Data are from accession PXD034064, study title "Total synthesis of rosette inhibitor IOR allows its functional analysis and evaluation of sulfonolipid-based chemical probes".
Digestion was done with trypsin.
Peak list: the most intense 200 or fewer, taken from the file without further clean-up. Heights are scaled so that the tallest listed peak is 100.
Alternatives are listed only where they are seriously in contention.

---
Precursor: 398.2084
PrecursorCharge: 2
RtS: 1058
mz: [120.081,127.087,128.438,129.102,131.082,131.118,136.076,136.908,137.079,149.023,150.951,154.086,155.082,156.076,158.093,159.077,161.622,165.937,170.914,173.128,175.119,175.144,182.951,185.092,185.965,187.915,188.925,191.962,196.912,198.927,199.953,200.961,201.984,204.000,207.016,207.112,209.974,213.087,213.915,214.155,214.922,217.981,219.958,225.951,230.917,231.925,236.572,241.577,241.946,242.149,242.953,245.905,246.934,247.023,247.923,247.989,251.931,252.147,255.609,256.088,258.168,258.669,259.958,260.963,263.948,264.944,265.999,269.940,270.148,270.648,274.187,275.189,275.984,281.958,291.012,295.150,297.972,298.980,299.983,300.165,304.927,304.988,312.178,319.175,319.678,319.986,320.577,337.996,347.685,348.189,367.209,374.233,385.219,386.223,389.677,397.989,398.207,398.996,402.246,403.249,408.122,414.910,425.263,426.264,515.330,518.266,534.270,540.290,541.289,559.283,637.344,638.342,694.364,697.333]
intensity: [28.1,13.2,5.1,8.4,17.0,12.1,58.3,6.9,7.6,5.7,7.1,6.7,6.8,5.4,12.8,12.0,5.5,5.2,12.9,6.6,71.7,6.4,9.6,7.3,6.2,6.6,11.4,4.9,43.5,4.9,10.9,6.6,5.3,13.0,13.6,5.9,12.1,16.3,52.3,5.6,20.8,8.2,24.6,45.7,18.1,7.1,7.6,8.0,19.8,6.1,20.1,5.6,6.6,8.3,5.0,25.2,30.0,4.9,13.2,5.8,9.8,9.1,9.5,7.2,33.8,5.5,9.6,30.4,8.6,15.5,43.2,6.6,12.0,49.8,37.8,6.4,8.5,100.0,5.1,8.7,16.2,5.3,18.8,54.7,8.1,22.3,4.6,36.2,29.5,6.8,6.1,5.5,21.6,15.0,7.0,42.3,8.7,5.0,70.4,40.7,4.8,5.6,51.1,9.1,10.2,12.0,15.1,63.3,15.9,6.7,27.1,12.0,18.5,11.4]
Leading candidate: TGPDLHR (0.99)
Theoretical neutral mass: 794.4035 Da; Explained intensity: 24%; Cleavages seen: 6 of 6; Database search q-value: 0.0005; Observed mass: 794.402 Da; Order not shown by the fragments: none
Ion assignments:
- 131.082: a2
- 158.093: y1-17
- 159.077: b2
- 175.119: y1
- 270.648: y4^2
- 295.150: y2-17
- 312.178: y2
- 319.175: y5^2
- 319.678: y5^2 isotope
- 347.685: y6^2
- 348.189: y6^2 isotope
- 398.207: prec^2
- 425.263: y3
- 426.264: y3 isotope
- 540.290: y4
- 541.289: y4 isotope
- 637.344: y5
- 638.342: y5 isotope
- 694.364: y6